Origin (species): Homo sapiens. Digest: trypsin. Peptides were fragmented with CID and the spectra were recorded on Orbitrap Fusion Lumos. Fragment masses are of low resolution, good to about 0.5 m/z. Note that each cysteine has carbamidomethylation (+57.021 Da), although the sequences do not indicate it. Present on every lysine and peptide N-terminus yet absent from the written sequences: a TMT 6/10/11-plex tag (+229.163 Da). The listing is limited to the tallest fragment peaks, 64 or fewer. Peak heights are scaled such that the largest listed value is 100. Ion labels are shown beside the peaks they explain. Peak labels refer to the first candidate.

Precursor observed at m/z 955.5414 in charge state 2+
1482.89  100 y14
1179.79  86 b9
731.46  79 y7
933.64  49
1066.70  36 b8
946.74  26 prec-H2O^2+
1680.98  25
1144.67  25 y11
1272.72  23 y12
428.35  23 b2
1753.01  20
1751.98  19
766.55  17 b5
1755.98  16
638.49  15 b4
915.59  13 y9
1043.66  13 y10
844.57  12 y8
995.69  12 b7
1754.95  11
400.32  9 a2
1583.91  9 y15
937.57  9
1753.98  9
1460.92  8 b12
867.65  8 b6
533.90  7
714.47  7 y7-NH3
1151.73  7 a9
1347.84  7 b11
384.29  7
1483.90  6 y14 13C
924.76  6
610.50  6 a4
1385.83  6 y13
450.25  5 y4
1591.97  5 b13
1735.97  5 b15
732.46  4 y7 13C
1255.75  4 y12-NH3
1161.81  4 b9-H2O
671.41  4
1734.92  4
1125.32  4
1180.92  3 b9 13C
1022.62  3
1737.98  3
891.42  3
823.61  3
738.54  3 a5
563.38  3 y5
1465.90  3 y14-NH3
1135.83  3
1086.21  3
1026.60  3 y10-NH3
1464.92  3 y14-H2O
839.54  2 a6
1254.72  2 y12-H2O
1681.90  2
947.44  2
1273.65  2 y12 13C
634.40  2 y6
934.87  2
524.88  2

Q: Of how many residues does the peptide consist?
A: Length: 16 residues.

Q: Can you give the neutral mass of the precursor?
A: The m/z less the proton mass (1.00728), all multiplied by 2, is 1909.068 Da.

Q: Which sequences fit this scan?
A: PTPIQTQAIPAIMSGR
Estimated probability: 99%